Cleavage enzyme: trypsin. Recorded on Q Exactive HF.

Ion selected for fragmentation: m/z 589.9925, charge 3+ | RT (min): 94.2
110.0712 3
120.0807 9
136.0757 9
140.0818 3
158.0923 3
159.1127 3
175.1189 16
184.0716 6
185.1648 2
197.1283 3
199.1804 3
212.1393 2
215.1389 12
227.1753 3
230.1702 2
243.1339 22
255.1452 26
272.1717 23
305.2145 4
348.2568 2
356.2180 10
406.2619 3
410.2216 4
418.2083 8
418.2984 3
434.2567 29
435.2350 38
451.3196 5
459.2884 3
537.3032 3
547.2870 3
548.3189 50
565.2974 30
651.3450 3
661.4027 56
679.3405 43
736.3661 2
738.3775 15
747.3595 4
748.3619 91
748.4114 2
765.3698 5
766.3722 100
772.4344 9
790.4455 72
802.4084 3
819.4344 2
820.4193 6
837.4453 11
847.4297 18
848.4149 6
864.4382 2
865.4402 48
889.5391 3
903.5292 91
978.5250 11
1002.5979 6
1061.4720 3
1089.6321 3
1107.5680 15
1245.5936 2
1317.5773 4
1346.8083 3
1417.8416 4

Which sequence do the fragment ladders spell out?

Converting the precursor at m/z 589.9925 (3+) to neutral mass gives 1766.956 Da.

y ladder, starting at 19.018 for water plus a proton, read from the C-terminus:
y1 175.1189: +156.1011 = R
y2 272.1717: +97.0528 = P
y3 435.2350: +163.0633 = Y
y4 548.3189: +113.0839 = L/I
y5 661.4027: +113.0838 = L/I
y6 790.4455: +129.0428 = E
y7 903.5292: +113.0837 = L/I
y8 1002.5979: +99.0687 = V
y9 1089.6321: +87.0342 = S
Going from the last y ion to the whole peptide (MH+): 678.33 = residues not identified by this step

The b-ion series, read from the N-terminus, with a start of 1.007 (one proton):
b1 434.2567: +433.2494 = E with the terminal +304.21
b2 565.2974: +131.0407 = M
b3 679.3405: +114.0431 = N
b4 766.3722: +87.0317 = S
b5 865.4402: +99.0680 = V
b6 978.5250: +113.0848 = L/I
b7 1107.5680: +129.0430 = E

Assigned peptide [TMTpro]-EMNSVLEILYPR, theoretical mass 1766.956 Da. Telling L from I takes more than these masses.

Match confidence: confident, 99%
Peak assignments: 136.0757 (imm. Y), 158.0923 (y1-NH3), 175.1189 (y1), 199.1804 (int(IL-CO)), 215.1389 (int(LE-CO)), 227.1753 (int(IL)), 243.1339 (int(LE)), 255.1452 (y2-NH3), 272.1717 (y2), 305.2145 (cleaved tag), 356.2180 (int(LEI)), 406.2619 (a1), 418.2083 (y3-NH3), 434.2567 (b1), 435.2350 (y3), 537.3032 (a2), 547.2870 (b2-H2O), 548.3189 (y4), 565.2974 (b2), 651.3450 (a3), 661.4027 (y5), 679.3405 (b3), 738.3775 (a4), 748.3619 (b4-H2O), 766.3722 (b4), 772.4344 (y6-H2O), 790.4455 (y6), 837.4453 (a5), 847.4297 (b5-H2O), 848.4149 (b5-NH3), 865.4402 (b5), 903.5292 (y7), 978.5250 (b6), 1002.5979 (y8), 1089.6321 (y9), 1107.5680 (b7)